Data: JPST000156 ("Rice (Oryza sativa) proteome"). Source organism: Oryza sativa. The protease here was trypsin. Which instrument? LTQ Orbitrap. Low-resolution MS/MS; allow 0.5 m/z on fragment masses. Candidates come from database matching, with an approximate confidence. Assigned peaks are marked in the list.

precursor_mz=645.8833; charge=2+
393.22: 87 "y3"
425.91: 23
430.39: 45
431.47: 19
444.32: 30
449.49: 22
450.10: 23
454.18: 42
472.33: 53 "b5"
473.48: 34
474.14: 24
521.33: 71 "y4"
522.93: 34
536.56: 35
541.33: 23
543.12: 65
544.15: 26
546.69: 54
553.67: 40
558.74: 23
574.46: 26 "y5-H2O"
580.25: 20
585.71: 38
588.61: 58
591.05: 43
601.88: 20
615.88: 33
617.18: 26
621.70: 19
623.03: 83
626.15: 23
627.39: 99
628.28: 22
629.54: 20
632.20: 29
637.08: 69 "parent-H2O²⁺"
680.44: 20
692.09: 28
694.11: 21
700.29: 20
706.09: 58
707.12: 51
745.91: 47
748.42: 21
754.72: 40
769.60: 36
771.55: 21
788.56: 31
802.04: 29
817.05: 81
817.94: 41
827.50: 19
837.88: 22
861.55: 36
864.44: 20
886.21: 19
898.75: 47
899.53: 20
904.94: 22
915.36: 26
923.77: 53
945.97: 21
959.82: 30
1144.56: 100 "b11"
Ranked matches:
#1 AISSLLNAQFVK (good, 95%)
Modifications: none | Calculated mass: 1289.7343 Da | Precursor mass error: +13.7 ppm | Measured neutral mass: 1289.752 Da | Residues whose order the peaks leave open: A1-L5, L6-A8, F10-V11